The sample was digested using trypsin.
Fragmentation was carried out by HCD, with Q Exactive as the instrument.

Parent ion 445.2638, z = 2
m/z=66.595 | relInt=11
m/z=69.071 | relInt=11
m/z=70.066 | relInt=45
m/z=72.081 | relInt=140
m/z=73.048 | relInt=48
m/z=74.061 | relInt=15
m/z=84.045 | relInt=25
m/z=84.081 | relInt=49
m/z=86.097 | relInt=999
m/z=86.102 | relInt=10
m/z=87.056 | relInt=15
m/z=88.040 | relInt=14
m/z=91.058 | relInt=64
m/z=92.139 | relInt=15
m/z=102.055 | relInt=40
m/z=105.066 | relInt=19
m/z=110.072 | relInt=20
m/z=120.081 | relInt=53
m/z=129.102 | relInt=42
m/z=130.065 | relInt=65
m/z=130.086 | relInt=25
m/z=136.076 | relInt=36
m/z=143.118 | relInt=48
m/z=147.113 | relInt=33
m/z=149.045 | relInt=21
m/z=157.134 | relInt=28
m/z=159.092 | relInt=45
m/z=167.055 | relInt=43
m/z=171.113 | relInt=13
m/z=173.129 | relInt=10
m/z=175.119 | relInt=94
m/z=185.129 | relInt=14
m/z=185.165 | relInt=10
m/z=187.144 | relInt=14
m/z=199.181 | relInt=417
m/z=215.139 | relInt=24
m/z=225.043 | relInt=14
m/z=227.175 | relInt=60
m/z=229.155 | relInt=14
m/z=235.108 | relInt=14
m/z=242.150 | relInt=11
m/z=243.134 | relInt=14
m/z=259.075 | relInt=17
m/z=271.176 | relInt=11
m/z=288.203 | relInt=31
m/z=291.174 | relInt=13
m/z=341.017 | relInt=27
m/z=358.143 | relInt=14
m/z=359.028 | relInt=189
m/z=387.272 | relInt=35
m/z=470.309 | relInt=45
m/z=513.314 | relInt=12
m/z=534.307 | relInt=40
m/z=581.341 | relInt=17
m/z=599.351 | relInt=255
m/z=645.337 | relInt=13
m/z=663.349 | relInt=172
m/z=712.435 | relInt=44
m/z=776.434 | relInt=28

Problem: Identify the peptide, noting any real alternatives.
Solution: LIEM(+15.99)VIR (confidence 99%)

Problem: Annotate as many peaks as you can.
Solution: immonium V (72.08), immonium E-H2O (84.05), immonium L/I (86.10), immonium E (102.06), y_1 (175.12), a_2 (199.18), int IE-CO (215.14), b_2 (227.18), int IE (243.13), y_2-NH3 (271.18), y_2 (288.20), y_3 (387.27), y_4-CH4SO (470.31), y_4 (534.31), y_5-CH4SO (599.35), y_5-H2O (645.34), y_5 (663.35), y_6-CH4SO (712.44), y_6 (776.43)

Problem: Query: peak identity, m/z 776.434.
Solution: m/z 776.434 represents y_6, namely the last 6 residues (IEMVIR), charge 1+.

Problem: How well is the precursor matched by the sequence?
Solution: Theoretical m/z 445.2624; mass error +3.1 ppm.